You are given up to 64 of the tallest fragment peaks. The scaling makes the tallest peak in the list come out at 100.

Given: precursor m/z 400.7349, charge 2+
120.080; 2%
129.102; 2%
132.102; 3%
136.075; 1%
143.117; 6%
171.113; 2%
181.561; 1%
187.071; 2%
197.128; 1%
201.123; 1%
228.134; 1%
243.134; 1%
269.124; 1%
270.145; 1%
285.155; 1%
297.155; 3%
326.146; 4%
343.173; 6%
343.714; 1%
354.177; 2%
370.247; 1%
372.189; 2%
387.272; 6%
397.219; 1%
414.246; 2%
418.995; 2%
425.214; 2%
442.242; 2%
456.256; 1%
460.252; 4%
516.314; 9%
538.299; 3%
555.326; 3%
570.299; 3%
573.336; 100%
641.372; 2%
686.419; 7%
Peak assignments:
- y1, 132.102
- y3, 387.272
- y4, 516.314
- y5, 573.336
- y6, 686.419
- y6++, 343.714
- b3, 228.134
- b4, 285.155
- b6, 570.299
- y3-NH3, 370.247
- y5-H2O, 555.326
- int(GL-CO), 143.117
- int(GL), 171.113
- int(GE), 187.071
- int(GER), 343.173
- int(GERV), 442.242
- int(LGER), 456.256
Sequence: GGLGERVL (prob. 0.99)
Mods: none
Monoisotopic mass: 799.4552 Da
Precursor mass error: +0.1 ppm
Intensity explained: 79%
Bond coverage: 6 of 7
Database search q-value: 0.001
Neutral mass: 799.455 Da

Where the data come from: Species of origin: Homo sapiens. Proteins were proteolysed with chymotrypsin. MS instrument: Orbitrap Eclipse | fragmentation: HCD.